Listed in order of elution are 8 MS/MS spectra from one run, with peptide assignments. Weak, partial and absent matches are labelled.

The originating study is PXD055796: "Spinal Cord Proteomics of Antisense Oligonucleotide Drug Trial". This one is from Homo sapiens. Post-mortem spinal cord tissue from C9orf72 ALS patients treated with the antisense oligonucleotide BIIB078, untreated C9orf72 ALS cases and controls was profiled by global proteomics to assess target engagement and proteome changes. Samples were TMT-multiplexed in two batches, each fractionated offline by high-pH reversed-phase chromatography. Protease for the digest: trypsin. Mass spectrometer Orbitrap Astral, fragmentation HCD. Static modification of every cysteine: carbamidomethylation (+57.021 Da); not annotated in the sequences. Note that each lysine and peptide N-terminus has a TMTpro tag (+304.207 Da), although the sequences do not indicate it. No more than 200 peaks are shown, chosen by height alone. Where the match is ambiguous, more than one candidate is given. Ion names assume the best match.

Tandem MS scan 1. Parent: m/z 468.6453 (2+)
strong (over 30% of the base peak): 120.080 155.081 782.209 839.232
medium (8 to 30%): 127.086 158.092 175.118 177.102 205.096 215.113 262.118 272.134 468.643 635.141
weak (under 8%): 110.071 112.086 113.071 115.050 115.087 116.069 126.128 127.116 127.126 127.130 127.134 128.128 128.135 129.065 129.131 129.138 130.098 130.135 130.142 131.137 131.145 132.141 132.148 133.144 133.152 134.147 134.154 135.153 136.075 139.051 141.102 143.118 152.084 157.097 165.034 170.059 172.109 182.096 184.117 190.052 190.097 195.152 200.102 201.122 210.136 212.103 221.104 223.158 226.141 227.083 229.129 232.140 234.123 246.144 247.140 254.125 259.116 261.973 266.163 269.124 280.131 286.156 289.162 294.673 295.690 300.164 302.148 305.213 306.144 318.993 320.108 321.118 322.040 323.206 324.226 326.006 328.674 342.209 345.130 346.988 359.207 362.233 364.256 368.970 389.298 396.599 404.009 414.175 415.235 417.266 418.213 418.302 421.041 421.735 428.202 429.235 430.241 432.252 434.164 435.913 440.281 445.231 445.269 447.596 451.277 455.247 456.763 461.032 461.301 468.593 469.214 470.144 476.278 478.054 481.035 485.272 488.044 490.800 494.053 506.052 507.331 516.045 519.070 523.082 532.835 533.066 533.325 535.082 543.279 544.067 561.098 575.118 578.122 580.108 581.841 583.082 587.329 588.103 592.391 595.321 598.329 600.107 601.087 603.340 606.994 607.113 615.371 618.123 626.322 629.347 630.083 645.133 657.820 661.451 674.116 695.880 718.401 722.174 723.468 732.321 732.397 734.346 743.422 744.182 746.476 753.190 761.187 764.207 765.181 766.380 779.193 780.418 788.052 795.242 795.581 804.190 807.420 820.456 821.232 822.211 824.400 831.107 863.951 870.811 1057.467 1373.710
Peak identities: none made
Sequence: unidentified

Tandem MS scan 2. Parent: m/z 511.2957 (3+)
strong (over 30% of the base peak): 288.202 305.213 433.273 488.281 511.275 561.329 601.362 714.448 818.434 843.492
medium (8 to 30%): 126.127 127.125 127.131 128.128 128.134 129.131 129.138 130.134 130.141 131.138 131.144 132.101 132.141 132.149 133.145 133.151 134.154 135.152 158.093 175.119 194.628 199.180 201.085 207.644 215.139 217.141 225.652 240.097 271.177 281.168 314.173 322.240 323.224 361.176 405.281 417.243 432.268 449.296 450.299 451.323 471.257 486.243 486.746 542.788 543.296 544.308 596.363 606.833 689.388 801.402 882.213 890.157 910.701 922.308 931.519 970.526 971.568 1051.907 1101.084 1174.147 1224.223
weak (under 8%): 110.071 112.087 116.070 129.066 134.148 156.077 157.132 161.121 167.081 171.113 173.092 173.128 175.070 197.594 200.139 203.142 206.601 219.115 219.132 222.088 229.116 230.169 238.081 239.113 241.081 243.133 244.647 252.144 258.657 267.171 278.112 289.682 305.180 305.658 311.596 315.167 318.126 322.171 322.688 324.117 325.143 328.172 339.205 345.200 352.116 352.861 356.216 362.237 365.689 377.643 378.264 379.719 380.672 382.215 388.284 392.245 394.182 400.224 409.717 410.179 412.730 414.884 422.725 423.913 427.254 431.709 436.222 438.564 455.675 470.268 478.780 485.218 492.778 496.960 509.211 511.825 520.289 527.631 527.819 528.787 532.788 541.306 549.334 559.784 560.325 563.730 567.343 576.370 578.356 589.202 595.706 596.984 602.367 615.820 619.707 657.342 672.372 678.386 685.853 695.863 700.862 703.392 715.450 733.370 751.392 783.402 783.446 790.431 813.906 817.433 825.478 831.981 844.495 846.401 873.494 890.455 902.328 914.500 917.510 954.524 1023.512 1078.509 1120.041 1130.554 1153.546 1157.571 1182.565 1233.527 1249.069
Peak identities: {"175.119": "y1 +R", "288.202": "y2 +L", "417.243": "y3 +E", "488.281": "y4 +A", "244.647": "y4++", "601.362": "y5 +I", "714.448": "y6 +L", "843.492": "y7 +E", "433.273": "b1 +Q", "561.329": "b2 +Q", "689.388": "b3 +Q", "818.434": "b4 +E", "931.519": "b5 +L", "158.093": "y1-NH3", "271.177": "y2-NH3", "470.268": "y4-H2O", "471.257": "y4-NH3", "825.478": "y7-H2O", "954.524": "y8-NH3", "541.306": "y9-H2O++", "544.308": "b2-NH3", "801.402": "b4-NH3", "405.281": "a1", "790.431": "a4", "173.092": "int AE-CO", "201.085": "int AE", "215.139": "int EL-CO", "243.133": "int EL", "314.173": "int IAE", "356.216": "int ELI", "427.254": "int ELIA", "112.087": "immonium R-NH3", "305.213": "whole tag", "126.127": "reporter", "127.125": "reporter", "127.131": "reporter", "128.128": "reporter", "128.134": "reporter", "129.131": "reporter", "129.138": "reporter", "130.134": "reporter", "130.141": "reporter", "131.138": "reporter", "131.144": "reporter", "132.141": "reporter", "132.149": "reporter", "133.145": "reporter", "133.151": "reporter", "134.148": "reporter", "134.154": "reporter", "135.152": "reporter", "602.367": "y5 isotope", "715.450": "y6 isotope", "844.495": "y7 isotope"}
Sequence: QQQELIAELR (prob. 99%)
Matched intensity: 52%
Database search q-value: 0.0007

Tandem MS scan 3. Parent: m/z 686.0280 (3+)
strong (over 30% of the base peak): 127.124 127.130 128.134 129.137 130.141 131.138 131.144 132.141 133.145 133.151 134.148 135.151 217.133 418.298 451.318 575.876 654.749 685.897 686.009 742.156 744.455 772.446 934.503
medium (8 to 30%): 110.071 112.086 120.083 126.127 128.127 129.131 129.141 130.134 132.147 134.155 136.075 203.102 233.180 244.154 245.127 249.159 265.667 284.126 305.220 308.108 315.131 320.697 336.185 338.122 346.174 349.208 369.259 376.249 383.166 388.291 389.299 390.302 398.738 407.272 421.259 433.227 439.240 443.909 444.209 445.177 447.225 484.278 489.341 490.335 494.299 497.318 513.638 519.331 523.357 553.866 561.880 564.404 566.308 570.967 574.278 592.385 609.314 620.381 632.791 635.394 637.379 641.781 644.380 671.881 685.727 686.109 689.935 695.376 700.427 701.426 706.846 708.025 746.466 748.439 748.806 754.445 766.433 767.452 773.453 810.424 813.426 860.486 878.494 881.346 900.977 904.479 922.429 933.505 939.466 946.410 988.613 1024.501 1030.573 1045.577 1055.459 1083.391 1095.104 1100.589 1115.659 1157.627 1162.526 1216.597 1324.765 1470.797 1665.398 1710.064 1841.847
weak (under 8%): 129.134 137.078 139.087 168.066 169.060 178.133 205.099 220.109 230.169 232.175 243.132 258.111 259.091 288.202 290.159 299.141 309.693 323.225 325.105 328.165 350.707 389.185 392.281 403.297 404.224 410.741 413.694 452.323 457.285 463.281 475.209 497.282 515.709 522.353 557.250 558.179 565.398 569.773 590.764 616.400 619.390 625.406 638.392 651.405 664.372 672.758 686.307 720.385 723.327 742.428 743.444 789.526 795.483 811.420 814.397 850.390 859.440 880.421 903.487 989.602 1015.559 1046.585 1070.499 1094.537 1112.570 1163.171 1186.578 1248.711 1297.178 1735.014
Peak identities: {"451.318": "y1 +K", "695.376": "y3 +DE", "810.424": "y4 +D", "939.466": "y5 +E", "706.846": "y10++", "418.298": "b1 +I", "701.426": "b4 +PEG", "772.446": "b5 +A", "922.429": "y5-NH3", "754.445": "b5-H2O", "390.302": "a1", "616.400": "a3", "744.455": "a5", "284.126": "int PEG", "328.165": "int PFT-H2O", "346.174": "int PFT", "120.083": "immonium F", "126.127": "reporter", "127.124": "reporter", "127.130": "reporter", "128.127": "reporter", "128.134": "reporter", "129.131": "reporter", "129.134": "reporter", "129.137": "reporter", "129.141": "reporter", "130.134": "reporter", "130.141": "reporter", "131.138": "reporter", "131.144": "reporter", "132.141": "reporter", "132.147": "reporter", "133.145": "reporter", "133.151": "reporter", "134.148": "reporter", "134.155": "reporter", "135.151": "reporter", "452.323": "y1 isotope", "773.453": "b5 isotope"}
Sequence: IPEGAPFTEDDEK (prob. 90%)
Matched intensity: 40%
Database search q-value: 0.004

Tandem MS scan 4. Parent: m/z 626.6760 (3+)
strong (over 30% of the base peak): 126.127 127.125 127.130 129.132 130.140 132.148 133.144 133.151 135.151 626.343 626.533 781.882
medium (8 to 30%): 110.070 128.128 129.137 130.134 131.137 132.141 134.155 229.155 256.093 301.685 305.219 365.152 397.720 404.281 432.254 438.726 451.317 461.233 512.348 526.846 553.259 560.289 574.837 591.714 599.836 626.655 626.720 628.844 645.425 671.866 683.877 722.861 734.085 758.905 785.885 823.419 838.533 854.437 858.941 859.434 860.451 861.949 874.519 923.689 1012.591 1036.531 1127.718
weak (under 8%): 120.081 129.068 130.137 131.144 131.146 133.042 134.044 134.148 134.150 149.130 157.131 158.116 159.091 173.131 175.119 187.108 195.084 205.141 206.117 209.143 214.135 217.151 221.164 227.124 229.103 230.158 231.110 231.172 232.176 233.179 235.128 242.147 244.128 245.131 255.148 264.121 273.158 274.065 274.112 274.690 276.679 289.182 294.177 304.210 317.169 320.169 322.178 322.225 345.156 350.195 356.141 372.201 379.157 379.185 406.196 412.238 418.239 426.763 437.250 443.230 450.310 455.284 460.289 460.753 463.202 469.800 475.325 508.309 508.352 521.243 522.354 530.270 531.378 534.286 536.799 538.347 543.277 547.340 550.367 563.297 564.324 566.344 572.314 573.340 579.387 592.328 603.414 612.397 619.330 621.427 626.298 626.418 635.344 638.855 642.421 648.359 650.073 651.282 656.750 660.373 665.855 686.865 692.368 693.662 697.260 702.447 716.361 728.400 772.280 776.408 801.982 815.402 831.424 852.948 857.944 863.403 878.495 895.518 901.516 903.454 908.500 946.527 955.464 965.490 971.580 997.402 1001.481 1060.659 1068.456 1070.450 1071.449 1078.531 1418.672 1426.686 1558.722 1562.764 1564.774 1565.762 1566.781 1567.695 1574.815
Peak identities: none made
Sequence: not identified

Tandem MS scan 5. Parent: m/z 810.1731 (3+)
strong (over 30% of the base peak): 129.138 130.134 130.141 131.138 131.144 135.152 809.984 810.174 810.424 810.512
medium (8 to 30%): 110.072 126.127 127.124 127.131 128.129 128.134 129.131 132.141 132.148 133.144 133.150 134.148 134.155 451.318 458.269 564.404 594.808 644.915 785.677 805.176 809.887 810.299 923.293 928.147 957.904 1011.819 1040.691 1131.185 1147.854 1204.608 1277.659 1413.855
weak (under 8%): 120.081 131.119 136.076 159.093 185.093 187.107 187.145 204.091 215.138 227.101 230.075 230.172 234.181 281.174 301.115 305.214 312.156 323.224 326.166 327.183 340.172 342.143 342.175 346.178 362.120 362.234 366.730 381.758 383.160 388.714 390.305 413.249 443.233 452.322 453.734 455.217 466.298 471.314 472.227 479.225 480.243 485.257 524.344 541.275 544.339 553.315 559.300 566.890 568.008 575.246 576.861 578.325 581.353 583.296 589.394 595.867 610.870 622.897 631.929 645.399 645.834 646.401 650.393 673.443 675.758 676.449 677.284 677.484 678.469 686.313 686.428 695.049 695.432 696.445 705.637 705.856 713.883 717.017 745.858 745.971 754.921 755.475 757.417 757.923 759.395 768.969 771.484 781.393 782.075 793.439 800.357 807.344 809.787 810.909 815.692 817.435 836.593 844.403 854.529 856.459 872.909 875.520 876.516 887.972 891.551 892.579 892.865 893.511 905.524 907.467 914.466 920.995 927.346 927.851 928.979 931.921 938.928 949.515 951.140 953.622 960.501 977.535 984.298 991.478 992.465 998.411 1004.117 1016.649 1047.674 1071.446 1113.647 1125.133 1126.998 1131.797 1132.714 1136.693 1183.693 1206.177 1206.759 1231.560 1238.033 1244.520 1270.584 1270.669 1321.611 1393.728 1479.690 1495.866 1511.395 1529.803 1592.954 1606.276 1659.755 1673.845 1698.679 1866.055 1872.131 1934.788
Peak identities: {"451.318": "y1 +K", "564.404": "y2 +L", "677.484": "y3 +I", "892.579": "y5 +NT", "1495.866": "y10", "1592.954": "y11 +P", "836.593": "b2 +VK", "1047.674": "b4 +PN", "524.344": "b4++", "644.915": "b6++ +LQ", "695.432": "b7++ +T", "768.969": "b8++ +F", "876.516": "b10++ +NT", "1004.117": "y12-H2O++", "686.428": "b7-H2O++", "810.174": "prec+++", "120.081": "immonium F", "305.214": "whole tag", "126.127": "reporter", "127.124": "reporter", "127.131": "reporter", "128.129": "reporter", "128.134": "reporter", "129.131": "reporter", "129.138": "reporter", "130.134": "reporter", "130.141": "reporter", "131.138": "reporter", "131.144": "reporter", "132.141": "reporter", "132.148": "reporter", "133.144": "reporter", "133.150": "reporter", "134.148": "reporter", "134.155": "reporter", "135.152": "reporter", "452.322": "y1 isotope", "810.512": "prec+++ isotope"}
Sequence: VKPNLQTFNTILK (prob. 90%)
Matched intensity: 42%
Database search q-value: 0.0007

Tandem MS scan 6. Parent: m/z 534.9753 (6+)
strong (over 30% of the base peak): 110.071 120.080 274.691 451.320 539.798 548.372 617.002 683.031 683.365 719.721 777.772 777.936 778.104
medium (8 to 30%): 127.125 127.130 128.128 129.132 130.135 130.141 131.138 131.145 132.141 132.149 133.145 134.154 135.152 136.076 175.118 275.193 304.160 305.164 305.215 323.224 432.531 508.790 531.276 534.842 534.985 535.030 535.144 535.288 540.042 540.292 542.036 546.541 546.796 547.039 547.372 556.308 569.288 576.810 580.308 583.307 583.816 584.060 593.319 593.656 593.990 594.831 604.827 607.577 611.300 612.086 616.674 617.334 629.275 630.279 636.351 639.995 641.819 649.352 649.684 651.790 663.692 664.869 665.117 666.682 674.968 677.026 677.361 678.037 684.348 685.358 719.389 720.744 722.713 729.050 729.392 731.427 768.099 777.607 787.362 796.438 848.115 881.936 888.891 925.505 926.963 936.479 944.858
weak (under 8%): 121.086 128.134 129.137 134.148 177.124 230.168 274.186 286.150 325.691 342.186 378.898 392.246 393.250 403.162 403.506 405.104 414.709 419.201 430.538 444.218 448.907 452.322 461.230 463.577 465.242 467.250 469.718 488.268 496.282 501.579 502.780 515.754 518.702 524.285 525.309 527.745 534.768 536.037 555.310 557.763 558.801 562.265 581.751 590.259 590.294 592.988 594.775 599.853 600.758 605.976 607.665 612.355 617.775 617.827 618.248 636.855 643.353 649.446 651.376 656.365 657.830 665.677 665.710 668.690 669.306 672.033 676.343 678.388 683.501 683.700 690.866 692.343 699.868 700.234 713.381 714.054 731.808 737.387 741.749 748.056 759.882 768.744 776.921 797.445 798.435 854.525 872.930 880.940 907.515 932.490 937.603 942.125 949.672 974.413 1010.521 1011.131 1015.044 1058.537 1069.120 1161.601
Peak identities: none made
Sequence: not identified

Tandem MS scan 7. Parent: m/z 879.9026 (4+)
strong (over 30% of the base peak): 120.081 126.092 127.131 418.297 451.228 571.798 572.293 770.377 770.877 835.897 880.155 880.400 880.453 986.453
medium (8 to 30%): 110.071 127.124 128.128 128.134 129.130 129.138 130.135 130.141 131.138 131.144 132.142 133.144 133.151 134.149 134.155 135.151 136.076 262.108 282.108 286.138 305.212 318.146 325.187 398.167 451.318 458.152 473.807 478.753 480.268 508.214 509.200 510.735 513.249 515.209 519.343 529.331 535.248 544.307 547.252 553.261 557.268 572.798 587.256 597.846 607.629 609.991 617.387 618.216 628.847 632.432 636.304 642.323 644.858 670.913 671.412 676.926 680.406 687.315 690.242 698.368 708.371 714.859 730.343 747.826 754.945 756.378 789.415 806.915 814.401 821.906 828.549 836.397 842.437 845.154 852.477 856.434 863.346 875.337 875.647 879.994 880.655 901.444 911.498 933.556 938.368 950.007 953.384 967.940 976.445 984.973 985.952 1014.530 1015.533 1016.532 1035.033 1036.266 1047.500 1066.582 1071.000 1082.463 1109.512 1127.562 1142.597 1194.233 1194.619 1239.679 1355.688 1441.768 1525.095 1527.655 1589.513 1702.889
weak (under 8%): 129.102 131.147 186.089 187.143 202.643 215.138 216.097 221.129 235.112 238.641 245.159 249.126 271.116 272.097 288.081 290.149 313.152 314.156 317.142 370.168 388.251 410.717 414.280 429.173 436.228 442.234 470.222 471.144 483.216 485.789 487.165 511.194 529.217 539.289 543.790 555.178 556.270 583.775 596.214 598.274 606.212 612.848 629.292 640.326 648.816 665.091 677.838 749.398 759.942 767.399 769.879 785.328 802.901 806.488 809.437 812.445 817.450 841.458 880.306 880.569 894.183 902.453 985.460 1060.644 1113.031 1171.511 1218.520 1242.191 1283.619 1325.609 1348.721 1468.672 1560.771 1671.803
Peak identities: none made
Sequence: unassigned

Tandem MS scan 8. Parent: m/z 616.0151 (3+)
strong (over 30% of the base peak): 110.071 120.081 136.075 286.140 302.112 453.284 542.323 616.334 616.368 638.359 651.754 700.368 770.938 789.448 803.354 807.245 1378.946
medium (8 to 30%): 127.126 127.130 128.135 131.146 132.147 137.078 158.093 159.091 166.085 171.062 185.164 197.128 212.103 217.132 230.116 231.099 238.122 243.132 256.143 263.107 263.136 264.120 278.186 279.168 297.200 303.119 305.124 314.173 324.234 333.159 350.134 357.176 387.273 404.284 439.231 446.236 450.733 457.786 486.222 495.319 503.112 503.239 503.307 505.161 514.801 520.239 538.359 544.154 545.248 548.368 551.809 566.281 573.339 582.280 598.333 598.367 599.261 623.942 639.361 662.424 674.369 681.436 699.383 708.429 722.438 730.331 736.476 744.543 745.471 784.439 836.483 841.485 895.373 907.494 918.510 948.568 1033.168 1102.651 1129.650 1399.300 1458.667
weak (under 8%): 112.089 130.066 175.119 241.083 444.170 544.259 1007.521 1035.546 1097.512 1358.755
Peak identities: none made
Sequence: unassigned